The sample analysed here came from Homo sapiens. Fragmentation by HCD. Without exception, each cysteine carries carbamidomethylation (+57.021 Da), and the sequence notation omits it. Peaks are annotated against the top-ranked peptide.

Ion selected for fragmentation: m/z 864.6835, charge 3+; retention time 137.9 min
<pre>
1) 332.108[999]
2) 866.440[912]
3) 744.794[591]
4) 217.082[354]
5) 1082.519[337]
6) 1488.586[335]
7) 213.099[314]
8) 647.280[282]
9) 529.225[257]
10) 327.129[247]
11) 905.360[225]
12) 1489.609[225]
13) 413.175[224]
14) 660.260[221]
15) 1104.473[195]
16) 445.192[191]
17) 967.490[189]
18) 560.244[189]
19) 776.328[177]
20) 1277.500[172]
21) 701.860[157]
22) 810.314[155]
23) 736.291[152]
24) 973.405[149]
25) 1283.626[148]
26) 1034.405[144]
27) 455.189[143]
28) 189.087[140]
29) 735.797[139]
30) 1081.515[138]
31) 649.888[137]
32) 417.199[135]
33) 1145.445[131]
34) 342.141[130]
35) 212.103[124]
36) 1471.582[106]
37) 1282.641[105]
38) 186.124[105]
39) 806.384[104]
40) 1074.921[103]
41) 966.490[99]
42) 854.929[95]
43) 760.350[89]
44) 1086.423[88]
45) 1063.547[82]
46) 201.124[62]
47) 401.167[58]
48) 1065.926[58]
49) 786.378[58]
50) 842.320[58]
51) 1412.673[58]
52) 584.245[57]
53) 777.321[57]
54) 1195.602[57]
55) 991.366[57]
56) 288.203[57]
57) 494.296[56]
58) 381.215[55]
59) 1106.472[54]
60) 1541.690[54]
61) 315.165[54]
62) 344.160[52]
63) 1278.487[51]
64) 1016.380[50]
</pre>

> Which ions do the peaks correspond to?
189.087 → a2
212.103 → int(PN)
213.099 → y2
217.082 → b2
327.129 → int(PND)
332.108 → b3
342.141 → y3
401.167 → int(PSSE)
413.175 → y4
417.199 → a4
445.192 → b4
455.189 → int(PNDQ)
529.225 → int(PSSEQ)
560.244 → y5
647.280 → y6
735.797 → y13-H2O++
736.291 → y13-NH3++
744.794 → y13++
776.328 → y7
810.314 → y14++
905.360 → y8
973.405 → b9
1016.380 → y9-H2O
1034.405 → y9
1065.926 → y19-NH3++
1086.423 → b10-H2O
1145.445 → y10-NH3
1277.500 → y11
1471.582 → y13-NH3
1488.586 → y13

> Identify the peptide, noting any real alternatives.
SEDLPSSEQMPNDQEEESFAEGH
Reliability: 0.99
Also possible: none

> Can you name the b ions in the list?
b2, b3, b4 and b9.

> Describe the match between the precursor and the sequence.
Theoretical m/z 864.6820; mass error +1.7 ppm.